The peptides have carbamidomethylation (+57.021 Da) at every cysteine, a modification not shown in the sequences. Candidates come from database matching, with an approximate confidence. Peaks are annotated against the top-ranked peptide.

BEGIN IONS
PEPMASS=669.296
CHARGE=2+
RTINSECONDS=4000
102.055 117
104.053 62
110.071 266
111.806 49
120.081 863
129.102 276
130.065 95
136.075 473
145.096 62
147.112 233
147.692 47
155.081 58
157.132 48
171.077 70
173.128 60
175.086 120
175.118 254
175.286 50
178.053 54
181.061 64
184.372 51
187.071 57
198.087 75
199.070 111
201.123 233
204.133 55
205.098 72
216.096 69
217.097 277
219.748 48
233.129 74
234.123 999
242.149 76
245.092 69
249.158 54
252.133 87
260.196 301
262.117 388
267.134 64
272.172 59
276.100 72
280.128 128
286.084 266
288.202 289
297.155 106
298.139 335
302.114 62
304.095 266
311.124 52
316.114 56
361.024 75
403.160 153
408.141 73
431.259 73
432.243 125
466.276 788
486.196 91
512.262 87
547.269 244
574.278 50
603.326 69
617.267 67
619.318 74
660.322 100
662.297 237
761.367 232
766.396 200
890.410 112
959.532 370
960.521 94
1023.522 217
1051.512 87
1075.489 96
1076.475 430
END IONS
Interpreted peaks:
147.112 y1
260.196 y2
432.243 y4
547.269 y5
662.297 y6
761.367 y7
890.410 y8
1076.475 y10
262.117 b2
129.102 y1-H2O
245.092 b2-NH3
302.114 b3-NH3
234.123 a2
316.114 int(GEE)
102.055 imm. E
120.081 imm. F
Sequences that fit: {"NFGEEVDDGN[Deamidated]LK": "probable, 95%"}
Mods: deamidation on N10 | Chemical formula: C56H84N14O24 | Theoretical neutral mass: 1336.5783 Da | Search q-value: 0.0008 | Precursor neutral mass: 1336.577 Da

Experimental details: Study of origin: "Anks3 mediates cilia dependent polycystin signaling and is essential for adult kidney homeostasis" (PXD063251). Species sampled: Mus musculus. Conditions of this sample: strain: Pkd1 flox/flox; Pax8rtTA; TetOCre; material: primary kidney cell culture; extract: anti-Anks3 immunoprecipitate, 75 kDa gel band. The proteins were cleaved with trypsin. What were the spectra measured on? Q Exactive Plus.